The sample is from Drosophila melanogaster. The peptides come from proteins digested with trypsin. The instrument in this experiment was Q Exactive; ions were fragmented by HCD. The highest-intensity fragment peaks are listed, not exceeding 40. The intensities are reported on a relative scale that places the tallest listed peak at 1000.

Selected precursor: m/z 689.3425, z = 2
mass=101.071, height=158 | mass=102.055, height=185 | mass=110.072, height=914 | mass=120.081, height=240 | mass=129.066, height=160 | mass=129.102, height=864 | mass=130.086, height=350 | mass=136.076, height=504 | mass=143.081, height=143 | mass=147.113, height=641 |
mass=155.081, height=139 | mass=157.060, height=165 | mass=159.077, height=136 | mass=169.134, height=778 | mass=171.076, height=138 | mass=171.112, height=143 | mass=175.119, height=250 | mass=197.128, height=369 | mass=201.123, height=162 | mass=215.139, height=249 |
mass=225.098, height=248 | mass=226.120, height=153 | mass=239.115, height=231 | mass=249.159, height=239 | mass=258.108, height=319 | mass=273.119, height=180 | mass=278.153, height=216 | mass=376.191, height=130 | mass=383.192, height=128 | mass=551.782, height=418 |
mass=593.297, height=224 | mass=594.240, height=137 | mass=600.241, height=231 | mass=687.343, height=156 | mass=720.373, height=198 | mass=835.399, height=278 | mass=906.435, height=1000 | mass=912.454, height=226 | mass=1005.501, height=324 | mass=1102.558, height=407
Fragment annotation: Imm-Q = 101.071; y1-H2O = 129.102; y1-NH3 = 130.086; y1 = 147.113; b2-H2O = 157.060; b3-H2O = 258.108; y2 = 278.153; PVAD internal = 383.192; y10^2 = 551.782; y11-H2O^2 = 593.297; y6 = 720.373; y7 = 835.399; y8 = 906.435; y9 = 1005.501; y10 = 1102.558
Ranked matches:
1) SSTPVADNQSIMK, fairly confident
Chemical formula: C56H96N16O22S
Monoisotopic mass: 1376.6606 Da
Matched intensity: 47%
Cleavages seen: 7 of 12
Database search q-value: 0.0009
Precursor neutral mass: 1376.670 Da